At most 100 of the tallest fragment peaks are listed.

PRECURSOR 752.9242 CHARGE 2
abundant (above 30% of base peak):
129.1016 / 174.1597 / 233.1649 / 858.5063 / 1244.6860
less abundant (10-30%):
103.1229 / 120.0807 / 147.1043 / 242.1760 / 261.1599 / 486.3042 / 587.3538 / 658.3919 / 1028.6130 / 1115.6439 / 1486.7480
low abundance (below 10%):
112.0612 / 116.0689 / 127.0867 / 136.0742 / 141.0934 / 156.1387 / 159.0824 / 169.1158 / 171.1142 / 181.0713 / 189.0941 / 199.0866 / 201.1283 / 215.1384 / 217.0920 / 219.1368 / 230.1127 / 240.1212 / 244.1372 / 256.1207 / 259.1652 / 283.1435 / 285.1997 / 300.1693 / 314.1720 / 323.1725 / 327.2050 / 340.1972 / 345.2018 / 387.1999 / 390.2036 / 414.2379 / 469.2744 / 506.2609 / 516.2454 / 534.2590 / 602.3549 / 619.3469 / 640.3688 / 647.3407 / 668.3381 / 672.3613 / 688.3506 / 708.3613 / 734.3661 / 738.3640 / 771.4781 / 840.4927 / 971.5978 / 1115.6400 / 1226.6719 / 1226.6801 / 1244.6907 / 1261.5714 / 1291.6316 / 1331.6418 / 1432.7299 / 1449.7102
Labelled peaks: 486.3042 (y4+); 587.3538 (y5+); 658.3919 (y6+); 771.4781 (y7+); 858.5063 (y8+); 971.5978 (y9+); 1028.6130 (y10+); 1115.6400 (y11+); 1244.6860 (y12+); 261.1599 (b2+); 390.2036 (b3+); 534.2590 (b5+); 647.3407 (b6+); 734.3661 (b7+); 129.1016 (y1-H2O+); 469.2744 (y4-NH3+); 840.4927 (y8-H2O+); 1226.6719 (y12-H2O+); 516.2454 (b5-H2O+); 233.1649 (a2+); 506.2609 (a5+); 619.3469 (a6+); 171.1142 (int. GI); 340.1972 (int. PNK); 120.0807 (Imm-F)
Possible peptides:
#1 FIESGISIATPNKK | 99%
Mods: none
Precursor mass error: +2.8 ppm
Matched intensity: 59%

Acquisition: Cleaved with trypsin.